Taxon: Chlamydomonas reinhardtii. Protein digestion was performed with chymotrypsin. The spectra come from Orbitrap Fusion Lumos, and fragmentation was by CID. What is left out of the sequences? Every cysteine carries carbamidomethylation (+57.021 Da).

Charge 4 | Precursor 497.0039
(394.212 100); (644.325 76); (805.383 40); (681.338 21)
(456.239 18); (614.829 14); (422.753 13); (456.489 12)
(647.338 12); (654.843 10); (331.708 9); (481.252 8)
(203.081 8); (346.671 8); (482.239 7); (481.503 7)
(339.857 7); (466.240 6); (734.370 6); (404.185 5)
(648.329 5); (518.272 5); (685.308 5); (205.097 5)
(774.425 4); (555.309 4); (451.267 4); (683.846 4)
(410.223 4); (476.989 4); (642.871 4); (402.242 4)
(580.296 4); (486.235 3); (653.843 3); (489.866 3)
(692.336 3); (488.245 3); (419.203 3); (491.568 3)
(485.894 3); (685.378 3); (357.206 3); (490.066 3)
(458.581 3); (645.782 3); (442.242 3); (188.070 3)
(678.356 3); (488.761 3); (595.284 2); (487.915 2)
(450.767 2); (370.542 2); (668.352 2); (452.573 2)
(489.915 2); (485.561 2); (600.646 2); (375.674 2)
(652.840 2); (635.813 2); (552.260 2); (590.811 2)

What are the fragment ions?
y10+++	394.212
b7	805.383
b11++	647.338
y6++	346.671
y4	466.240
y13++	734.370
y11++	648.329
b4	518.272
y12++	683.846
y6	692.336
b3	419.203
y5	595.284
y13+++	489.915
y10++	590.811

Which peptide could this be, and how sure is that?
RDFVTADGRFKPEAGRY, probability 0.99

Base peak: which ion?
The peak at m/z 394.212 is y10+++: the last 10 residues (GRFKPEAGRY), charge 3+.

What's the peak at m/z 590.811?
The identity of the m/z 590.811 peak is y10++: the last 10 residues (GRFKPEAGRY), charge 2+.